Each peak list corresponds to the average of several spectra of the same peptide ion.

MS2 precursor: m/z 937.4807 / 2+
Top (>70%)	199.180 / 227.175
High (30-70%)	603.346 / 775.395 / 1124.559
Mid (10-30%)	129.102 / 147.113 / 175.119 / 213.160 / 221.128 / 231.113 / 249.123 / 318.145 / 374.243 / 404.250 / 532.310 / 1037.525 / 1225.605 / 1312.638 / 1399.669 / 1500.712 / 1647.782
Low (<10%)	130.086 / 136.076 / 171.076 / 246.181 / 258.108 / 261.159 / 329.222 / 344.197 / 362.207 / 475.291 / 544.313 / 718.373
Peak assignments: 147.11: y1 | 246.18: y2 | 404.25: y4 | 532.31: y5 | 603.35: y6 | 718.37: y7 | 775.40: y8 | 1037.53: y10 | 1124.56: y11 | 1225.61: y12 | 1312.64: y13 | 1399.67: y14 | 1500.71: y15 | 1647.78: y16 | 227.18: b2 | 374.24: b3 | 475.29: b4 | 129.10: y1-H2O | 130.09: y1-NH3 | 329.22: y3-H2O | 544.31: b5-H2O | 199.18: a2 | 221.13: FT-CO internal | 231.11: FT-H2O internal | 249.12: FT internal | 261.16: IF internal | 344.20: IFT-H2O internal | 362.21: IFT internal | 136.08: Imm-Y
ID: IIFTSSTSVYGDAQGTVK
Est. probability: 99%
Next best: -
Modified residues: none | Protein match: Protein YeeZ (yeeZ, P0AD12) | Protein positions: 107-124 | Species: Escherichia coli

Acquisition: The analysed material came from Escherichia coli. Tandem mass spectra were obtained by HCD.